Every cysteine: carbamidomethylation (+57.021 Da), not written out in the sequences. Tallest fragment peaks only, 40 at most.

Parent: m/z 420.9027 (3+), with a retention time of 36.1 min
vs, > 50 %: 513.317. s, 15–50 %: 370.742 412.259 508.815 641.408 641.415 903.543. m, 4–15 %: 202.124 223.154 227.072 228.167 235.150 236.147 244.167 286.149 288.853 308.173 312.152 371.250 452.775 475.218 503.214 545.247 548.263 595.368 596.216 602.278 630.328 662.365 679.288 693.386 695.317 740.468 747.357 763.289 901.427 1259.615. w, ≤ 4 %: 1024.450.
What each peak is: 513.32 y4 | 641.41 y5 +K | 740.47 y6 +V | 370.74 y6++ | 903.54 y7 +Y | 508.82 y8++ +L | 286.15 y2-NH3 | 503.21 b4-H2O | 602.28 b5-H2O
Top candidate: EDLYVKPIQR
Est. probability: 99%
Modifications: none | Calculated monoisotopic mass: 1259.6874 Da | Explained intensity: 51% | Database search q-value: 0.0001 | Precursor neutral mass: 1259.686 Da

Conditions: This sample is of Oncorhynchus mykiss origin. Conditions of this sample: material: posterior intestinal mucosa; treatment: mock exposure (sterile tryptic soya broth); time: 3 days post exposure; extract: FASP tryptic digest. enzyme=trypsin. The mass spectrometer used for acquisition was TripleTOF 5600.